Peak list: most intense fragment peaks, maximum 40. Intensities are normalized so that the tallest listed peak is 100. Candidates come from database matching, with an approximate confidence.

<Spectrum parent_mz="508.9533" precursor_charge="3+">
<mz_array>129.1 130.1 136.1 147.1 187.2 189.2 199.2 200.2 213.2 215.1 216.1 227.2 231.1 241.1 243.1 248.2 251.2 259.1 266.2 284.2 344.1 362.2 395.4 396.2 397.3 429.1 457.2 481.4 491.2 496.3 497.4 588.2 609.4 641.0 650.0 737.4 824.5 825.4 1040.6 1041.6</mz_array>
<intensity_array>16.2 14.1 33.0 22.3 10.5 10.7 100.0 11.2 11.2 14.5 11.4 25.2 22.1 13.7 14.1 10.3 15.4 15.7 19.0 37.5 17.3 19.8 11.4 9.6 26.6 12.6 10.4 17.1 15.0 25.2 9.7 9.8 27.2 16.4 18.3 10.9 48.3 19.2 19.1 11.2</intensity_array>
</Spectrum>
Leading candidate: LIEECISQIVLHK 99%
PTMs: none
Elemental formula: C68H117N17O20S
Calculated monoisotopic mass: 1523.8382 Da
Mass error: -0.1 ppm
Bond coverage: 10 of 12
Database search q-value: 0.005
Source protein: Protein diaphanous homolog 1 (DIAPH1, O60610)
Position in protein: 433-445
Neutral mass: 1523.838 Da
Stretches of unproven order: none
Ion assignments: y1-H2O 129.1; y1 147.1; a2 199.2; b2 227.2; y2-H2O 266.2; y2 284.2; y3 397.3; y4 496.3; y4 M+1 497.4; b5 588.2; y5 609.4; y11-H2O++ 641.0; y11++ 650.0; y6 737.4; y7 824.5; y7 M+1 825.4; y9 1040.6; y9 M+1 1041.6

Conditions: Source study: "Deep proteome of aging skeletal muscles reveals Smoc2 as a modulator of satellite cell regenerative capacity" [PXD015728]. Species sampled: Homo sapiens. Proteins were proteolysed with trypsin. Acquisition instrument: Orbitrap Fusion Lumos. Fragment masses are of low resolution, good to about 0.5 m/z.